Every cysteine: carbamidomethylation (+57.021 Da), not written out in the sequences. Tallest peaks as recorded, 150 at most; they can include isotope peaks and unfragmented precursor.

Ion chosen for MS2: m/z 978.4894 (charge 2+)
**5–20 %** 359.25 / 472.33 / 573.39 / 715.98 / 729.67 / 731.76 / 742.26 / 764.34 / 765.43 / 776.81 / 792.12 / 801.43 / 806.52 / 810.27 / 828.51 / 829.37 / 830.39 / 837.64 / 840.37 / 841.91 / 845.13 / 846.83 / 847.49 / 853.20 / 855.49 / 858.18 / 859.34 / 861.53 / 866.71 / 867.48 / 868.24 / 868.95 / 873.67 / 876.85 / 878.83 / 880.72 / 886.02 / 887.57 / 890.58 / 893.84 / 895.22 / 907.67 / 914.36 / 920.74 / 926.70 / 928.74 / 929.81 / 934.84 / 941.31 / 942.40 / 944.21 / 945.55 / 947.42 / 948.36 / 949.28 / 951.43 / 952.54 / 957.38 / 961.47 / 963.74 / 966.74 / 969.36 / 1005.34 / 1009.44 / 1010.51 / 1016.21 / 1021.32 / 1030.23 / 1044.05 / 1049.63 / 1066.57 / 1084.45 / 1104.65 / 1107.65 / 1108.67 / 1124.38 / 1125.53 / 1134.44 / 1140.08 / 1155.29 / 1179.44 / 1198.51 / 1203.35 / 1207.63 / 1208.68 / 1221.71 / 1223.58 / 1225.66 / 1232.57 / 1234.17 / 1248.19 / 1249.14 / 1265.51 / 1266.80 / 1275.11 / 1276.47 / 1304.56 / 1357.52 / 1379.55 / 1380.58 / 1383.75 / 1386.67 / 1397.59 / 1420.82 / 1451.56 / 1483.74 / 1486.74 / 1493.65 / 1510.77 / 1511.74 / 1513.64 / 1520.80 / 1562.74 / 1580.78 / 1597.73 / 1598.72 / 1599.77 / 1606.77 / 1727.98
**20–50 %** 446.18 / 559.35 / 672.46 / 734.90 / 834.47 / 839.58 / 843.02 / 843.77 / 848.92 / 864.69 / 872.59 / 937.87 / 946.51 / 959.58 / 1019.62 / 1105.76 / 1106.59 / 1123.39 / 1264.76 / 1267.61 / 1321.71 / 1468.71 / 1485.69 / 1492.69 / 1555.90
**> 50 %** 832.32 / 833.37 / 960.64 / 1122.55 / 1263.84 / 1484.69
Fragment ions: y3 at 359.25, y4 at 446.18, y5 at 559.35, y6 at 672.46, y13(2+) at 734.90, y7 at 801.43, b8-H2O at 832.32, y15(2+) at 843.02, y8-NH3 at 855.49, y8 at 872.59, y8 M+1 at 873.67, y9 at 1019.62, b10 at 1084.45, y10 at 1106.59, y10 M+1 at 1107.65, y11 at 1207.63, b12-NH3 at 1267.61, y12 at 1321.71, b13 at 1397.59, y13 at 1468.71, b14 at 1510.77, b14 M+1 at 1511.74, y14 at 1555.90, b15-NH3 at 1580.78, b15 at 1597.73
Best hit: LGTESFNTSFAEILSPSR, 99%
Calculated mass: 1954.9636 Da
Backbone bonds with an ion: 13 of 17
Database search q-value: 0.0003
Protein: Rhodanese domain-containing protein (KP509_05G078000, A0A8T2UQ94)
Location: 382-399
Residues the ladder does not order: L1-T3, P16-R18

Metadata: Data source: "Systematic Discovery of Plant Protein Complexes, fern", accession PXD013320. This sample is of Ceratopteris richardii origin. Proteolysis: trypsin. What were the spectra measured on? Orbitrap Fusion. The fragment scans are low resolution (about ±0.5 m/z).